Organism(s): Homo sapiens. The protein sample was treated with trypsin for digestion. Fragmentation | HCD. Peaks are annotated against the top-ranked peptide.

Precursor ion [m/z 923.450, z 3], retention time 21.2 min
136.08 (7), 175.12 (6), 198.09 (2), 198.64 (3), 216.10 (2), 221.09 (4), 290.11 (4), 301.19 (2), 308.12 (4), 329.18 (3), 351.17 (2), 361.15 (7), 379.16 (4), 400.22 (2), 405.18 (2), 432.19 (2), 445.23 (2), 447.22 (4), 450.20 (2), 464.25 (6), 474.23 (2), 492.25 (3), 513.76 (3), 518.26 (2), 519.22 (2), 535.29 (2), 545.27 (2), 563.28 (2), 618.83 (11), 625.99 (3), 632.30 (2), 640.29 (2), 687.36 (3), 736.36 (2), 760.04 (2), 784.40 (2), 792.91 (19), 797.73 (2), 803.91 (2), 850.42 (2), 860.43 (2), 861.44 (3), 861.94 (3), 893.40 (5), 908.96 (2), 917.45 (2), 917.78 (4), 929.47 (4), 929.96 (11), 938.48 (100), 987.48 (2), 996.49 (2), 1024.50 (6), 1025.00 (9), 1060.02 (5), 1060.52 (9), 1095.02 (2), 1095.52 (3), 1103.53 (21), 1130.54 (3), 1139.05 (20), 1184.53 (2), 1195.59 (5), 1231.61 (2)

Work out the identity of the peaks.
y1 +R (175.12), y8^2 (445.23), y9^2 +H (513.76), y11^2 +PL (618.83), y12^2 +H (687.36), y14^2 +PN (792.91), y15^2 +H (861.44), y17^2 +PG (938.48), y19^2 +GD (1024.50), y20^2 +A (1060.02), y21^2 +S (1103.53), y22^2 +A (1139.05), y23^2 +L (1195.59), b2 +YG (221.09), b3 +S (308.12), b4 +A (379.16), b5 +L (492.25), b6 +A (563.28), b10 (893.40), b13 +PGH (1184.53), y14-NH3^2 (784.40), y17-H2O^2 (929.47), y17-NH3^2 (929.96), y18-NH3^2 (987.48), y21-NH3^2 (1095.02), y22-NH3^2 (1130.54), b3-H2O (290.11), b4-H2O (361.15), b5-H2O (474.23), b6-H2O (545.27), b7-H2O (632.30), a4 (351.17), a5 (464.25), a6 (535.29), prec-H2O^3 (917.45), prec-NH3^3 (917.78), internal-SQ-H2O (198.09), internal-SQ (216.10), internal-GSAL (329.18), internal-PGHPNH (640.29), immonium Y (136.08), y15^2 iso1 (861.94), y19^2 iso1 (1025.00), y20^2 iso1 (1060.52), y21-NH3^2 iso1 (1095.52)

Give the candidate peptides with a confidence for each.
{"YGSALASAGDPGHPNHPLHASQNSARR": "firm"}

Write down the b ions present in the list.
b2, b3, b4, b5, b6, b10 and b13.

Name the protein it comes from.
E3 ubiquitin-protein ligase UBR5 (UBR5, O95071), residues 1855 to 1881.

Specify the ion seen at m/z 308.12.
The ion b3 gives the peak at m/z 308.12; it corresponds to the first 3 residues (YGS), charge 1+.